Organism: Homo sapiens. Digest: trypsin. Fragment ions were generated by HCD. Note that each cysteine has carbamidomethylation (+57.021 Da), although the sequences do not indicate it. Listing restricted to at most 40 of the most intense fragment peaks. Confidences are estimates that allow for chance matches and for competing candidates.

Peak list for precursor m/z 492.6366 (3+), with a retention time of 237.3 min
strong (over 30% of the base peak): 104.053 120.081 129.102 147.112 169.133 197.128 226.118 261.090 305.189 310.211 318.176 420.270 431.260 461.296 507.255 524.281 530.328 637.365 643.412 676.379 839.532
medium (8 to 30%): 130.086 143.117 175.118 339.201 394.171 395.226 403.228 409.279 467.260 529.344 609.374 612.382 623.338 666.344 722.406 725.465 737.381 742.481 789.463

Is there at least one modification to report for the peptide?
Nope.

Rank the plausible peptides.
{"PQLQGIPVLVLGNK": "confident"}

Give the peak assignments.
129.102  y1-H2O
130.086  y1-NH3
147.112  y1
169.133  int(PV-CO)
197.128  int(PV)
226.118  b2
310.211  int(IPV)
318.176  y3
339.201  b3
409.279  int(PVLV)
420.270  y8 2+
431.260  y4
467.260  b4
507.255  b5-NH3
524.281  b5
530.328  y5
609.374  a6
637.365  b6
643.412  y6
742.481  y7
839.532  y8

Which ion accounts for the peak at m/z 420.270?
m/z 420.270 represents y8 2+, namely the last 8 residues (PVLVLGNK), charge 2+.

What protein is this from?
ADP-ribosylation factor-like protein 8A (ARL8A, Q96BM9), residues 118 to 131; number of other genes with the same peptide: 1.

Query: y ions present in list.
y1, y3, y4, y5, y6, y7 and y8.